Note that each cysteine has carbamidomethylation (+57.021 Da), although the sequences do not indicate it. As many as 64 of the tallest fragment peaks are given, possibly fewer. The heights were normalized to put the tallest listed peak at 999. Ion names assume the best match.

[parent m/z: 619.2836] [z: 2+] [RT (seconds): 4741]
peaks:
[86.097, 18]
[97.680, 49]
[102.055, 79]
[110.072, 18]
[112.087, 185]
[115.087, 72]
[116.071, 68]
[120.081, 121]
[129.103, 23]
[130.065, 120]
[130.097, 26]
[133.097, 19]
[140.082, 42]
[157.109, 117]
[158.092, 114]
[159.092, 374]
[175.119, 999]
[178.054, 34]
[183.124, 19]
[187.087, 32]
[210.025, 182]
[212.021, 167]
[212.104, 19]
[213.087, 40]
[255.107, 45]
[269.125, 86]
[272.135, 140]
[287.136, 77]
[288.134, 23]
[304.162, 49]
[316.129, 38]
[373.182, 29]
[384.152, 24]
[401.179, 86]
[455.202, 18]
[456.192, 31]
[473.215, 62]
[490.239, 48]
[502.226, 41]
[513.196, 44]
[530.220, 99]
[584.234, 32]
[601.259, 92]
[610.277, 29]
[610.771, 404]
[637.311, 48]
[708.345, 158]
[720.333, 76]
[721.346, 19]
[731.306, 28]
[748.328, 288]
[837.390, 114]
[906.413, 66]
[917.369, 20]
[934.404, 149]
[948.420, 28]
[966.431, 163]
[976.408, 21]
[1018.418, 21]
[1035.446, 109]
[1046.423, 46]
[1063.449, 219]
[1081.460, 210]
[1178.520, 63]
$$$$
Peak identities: 175.119: y1, 304.162: y2, 490.239: y3, 637.311: y4, 708.345: y5, 837.390: y6, 966.431: y7, 1081.460: y8, 272.135: b2, 401.179: b3, 530.220: b4, 601.259: b5, 748.328: b6, 934.404: b7, 1063.449: b8, 157.109: y1-H2O, 158.092: y1-NH3, 287.136: y2-NH3, 473.215: y3-NH3, 948.420: y7-H2O, 255.107: b2-NH3, 384.152: b3-NH3, 513.196: b4-NH3, 584.234: b5-NH3, 731.306: b6-NH3, 1046.423: b8-NH3, 373.182: a3, 502.226: a4, 720.333: a6, 906.413: a7, 610.277: parent-H2O(2+), 610.771: parent-NH3(2+), 288.134: internal WE-CO, 316.129: internal WE, 102.055: imm(E), 112.087: imm(R-NH3), 120.081: imm(F), 159.092: imm(W)
Assignment: RDEEAFWER (99%)
PTMs: none
Elemental formula: C54H76N16O18
Precursor mass error: +0.2 ppm
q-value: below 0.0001
Species: Leishmania tarentolae
Measured neutral mass: 1236.553 Da

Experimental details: The study covers Leishmania tarentolae and Trypanosoma cruzi cruzi. Protease used: trypsin. Measurements were performed with Q Exactive as the instrument.